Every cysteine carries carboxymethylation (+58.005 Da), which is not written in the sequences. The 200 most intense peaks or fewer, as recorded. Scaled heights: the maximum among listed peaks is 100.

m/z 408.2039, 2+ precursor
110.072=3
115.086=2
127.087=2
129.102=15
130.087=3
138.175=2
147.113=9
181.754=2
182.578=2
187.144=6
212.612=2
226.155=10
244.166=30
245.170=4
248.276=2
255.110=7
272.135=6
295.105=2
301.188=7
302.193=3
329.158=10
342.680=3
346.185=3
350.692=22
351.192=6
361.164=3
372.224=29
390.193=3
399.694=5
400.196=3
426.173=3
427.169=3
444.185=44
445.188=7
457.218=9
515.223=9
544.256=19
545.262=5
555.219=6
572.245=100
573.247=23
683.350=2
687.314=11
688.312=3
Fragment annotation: 129.102 [y1-H2O]; 130.087 [y1-NH3]; 147.113 [y1]; 226.155 [y2-H2O]; 244.166 [y2]; 245.170 [y2 isotope]; 255.110 [b2-NH3]; 272.135 [b2]; 301.188 [y3]; 302.193 [y3 isotope]; 329.158 [b3]; 350.692 [y7++]; 351.192 [y7++ isotope]; 372.224 [y4]; 399.694 [precursor-NH3++]; 400.196 [int. RGDA]; 426.173 [b4-H2O]; 444.185 [b4]; 445.188 [b4 isotope]; 515.223 [b5]; 555.219 [b6-NH3]; 572.245 [b6]; 573.247 [b6 isotope]; 683.350 [y7-NH3]
Candidate peptides:
  DRGDAGPK, 0.99
Molecular formula: C32H54N12O13 | Precursor mass error: -0.1 ppm | Bond coverage: 7 of 7 | Cleavage: one end was not made by the enzyme | Order not fixed by the main ion series: none

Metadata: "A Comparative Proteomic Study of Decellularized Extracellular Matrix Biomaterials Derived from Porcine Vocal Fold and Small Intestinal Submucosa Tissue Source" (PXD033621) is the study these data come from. Sample origin: Sus scrofa. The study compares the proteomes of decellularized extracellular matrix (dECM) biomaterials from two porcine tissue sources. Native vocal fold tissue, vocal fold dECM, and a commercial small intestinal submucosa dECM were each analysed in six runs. Sample conditions: material: vocal fold; treatment: decellularized. Protease used: trypsin. Which instrument? Orbitrap Fusion.